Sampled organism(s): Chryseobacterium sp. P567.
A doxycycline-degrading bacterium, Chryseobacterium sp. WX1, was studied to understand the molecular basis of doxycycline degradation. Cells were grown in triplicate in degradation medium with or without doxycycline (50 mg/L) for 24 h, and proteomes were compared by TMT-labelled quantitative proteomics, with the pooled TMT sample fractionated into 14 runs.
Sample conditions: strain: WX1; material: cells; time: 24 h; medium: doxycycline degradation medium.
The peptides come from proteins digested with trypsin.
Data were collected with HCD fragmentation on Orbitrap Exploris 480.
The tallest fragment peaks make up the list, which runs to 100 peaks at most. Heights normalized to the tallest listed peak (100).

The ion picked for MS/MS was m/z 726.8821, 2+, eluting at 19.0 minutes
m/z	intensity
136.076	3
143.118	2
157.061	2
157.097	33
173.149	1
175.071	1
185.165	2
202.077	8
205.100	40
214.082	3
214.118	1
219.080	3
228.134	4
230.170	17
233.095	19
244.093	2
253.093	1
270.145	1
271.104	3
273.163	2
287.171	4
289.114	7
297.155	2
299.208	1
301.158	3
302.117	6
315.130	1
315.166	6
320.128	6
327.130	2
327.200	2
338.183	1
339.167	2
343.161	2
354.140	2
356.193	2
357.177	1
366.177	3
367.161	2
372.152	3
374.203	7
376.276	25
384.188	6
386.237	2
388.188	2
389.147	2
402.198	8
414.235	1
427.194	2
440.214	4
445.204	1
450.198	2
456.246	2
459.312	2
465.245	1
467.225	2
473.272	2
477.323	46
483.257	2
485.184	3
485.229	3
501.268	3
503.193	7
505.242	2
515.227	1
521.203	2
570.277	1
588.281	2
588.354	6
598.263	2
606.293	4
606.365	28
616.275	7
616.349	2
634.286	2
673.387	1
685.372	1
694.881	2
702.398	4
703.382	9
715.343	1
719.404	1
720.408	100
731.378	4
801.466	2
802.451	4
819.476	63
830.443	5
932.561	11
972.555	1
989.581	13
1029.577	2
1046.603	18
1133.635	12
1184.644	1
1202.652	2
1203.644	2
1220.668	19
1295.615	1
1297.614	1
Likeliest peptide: TMSSGGLVNETK(+229.16) - 99%
Mods: a TMT 6/10/11-plex tag on K12
Precursor error: +0.2 ppm
Matched intensity: 75%
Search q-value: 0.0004
Assigned peaks: y4 = 720.41, y5 = 819.48, y2 = 477.32, a2 = 205.10, y3 = 606.37, y1 = 376.28, y10 = 1220.67, b2 = 233.10, y8 = 1046.60, cleaved tag = 230.17, y7 = 989.58, y9 = 1133.64, y6 = 932.56, y4-NH3 = 703.38, b6-H2O = 503.19, SSGG internal = 289.11, b7-H2O = 616.28, SGGL internal = 315.17, b3-H2O = 302.12, b3 = 320.13, y3-H2O = 588.35, GGL internal = 228.13, y4-H2O = 702.40, a7 = 606.29, y5-NH3 = 802.45, MS internal = 219.08, y10-NH3 = 1203.64, b7 = 634.29, y10-H2O = 1202.65, SS-H2O internal = 157.06, b4-H2O = 389.15, y5-H2O = 801.47, b6 = 521.20, VNE internal = 343.16, NE internal = 244.09, LVN internal = 327.20, LVNE internal = 456.25, y8-NH3 = 1029.58, y2-H2O = 459.31, y7-NH3 = 972.56, SS internal = 175.07, b8-H2O = 715.34, VN internal = 214.12